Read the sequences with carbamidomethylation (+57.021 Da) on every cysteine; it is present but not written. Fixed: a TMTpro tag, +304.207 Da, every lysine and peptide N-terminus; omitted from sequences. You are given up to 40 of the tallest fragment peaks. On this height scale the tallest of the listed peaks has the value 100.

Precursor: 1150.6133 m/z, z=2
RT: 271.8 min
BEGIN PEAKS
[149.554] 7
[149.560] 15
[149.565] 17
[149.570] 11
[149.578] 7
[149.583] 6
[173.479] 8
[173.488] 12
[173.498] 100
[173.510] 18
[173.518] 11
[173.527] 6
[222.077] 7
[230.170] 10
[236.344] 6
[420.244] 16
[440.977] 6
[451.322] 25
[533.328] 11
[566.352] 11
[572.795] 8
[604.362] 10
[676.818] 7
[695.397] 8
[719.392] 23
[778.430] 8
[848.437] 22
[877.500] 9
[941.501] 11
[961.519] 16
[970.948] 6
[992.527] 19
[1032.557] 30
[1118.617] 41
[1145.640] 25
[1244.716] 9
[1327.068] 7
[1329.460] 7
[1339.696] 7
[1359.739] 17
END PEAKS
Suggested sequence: DLADELALVDVM[Oxidation]EDK (confident)
PTMs: oxidation on M12
Monoisotopic mass: 2299.2114 Da
Error: +0.3 ppm
Cleavages seen: 13 of 14
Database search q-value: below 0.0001
Source protein: L-lactate dehydrogenase A chain (Ldha, P06151)
Species: Mus musculus
Measured neutral mass: 2299.212 Da
Order not fixed by the main ion series: V11-M12
Marked peaks: b1 (420.244), y1 (451.322), b2 (533.328), y2 (566.352), b3 (604.362), y3 (695.397), b4 (719.392), y4-64 (778.430), b5 (848.437), y5-64 (877.500), y5 (941.501), b6 (961.519), y6-64 (992.527), b7 (1032.557), parent-64^2 (1118.617), b8 (1145.640), b9 (1244.716), b10 (1359.739)

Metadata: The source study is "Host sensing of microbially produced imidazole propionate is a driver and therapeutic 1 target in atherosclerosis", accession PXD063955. Organism of origin: Mus musculus. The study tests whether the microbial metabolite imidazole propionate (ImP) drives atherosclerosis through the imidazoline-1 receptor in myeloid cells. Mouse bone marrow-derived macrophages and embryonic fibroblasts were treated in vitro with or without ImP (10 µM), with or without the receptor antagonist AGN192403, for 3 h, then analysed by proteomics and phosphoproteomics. The digestion used trypsin. The peptide ions were fragmented by HCD; the mass spectrometer was Orbitrap Fusion.